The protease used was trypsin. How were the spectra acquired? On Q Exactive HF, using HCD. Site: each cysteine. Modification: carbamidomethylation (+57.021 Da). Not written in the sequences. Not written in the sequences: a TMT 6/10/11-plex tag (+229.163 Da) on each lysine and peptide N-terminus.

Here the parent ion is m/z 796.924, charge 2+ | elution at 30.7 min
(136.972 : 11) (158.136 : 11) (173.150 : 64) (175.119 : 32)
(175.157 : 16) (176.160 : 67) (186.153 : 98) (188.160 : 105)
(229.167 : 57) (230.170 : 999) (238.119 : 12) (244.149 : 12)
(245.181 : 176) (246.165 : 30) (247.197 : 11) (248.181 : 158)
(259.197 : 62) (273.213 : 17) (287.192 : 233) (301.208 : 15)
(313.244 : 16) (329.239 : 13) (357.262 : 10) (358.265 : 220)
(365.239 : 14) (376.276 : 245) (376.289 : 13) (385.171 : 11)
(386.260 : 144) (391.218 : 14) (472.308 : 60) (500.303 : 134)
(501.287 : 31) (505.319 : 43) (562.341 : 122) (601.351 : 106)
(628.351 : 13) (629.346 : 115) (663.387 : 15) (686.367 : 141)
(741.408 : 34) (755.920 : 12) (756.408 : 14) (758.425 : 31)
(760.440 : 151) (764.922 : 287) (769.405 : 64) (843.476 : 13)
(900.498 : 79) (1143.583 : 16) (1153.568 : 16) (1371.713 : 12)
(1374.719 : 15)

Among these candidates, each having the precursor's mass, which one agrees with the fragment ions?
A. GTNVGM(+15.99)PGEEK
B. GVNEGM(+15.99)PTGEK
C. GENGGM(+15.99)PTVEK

Best fit: B

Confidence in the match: confident, 99%
Annotated peaks: 230.17 tag ion; 764.92 precursor-CH4SO 2+; 376.28 y1; 287.19 b1; 358.27 a2; 760.44 y5; 386.26 b2; 686.37 b5; 500.30 b3; 562.34 y3; 629.35 b4; 601.35 a4; 900.50 y7-CH4SO; 769.41 b6-CH4SO; 259.20 a1; 472.31 a3; 505.32 y2; 1143.58 y9-CH4SO; 1153.57 b10-CH4SO; 663.39 y4; 843.48 y6-CH4SO; 385.17 PTGE internal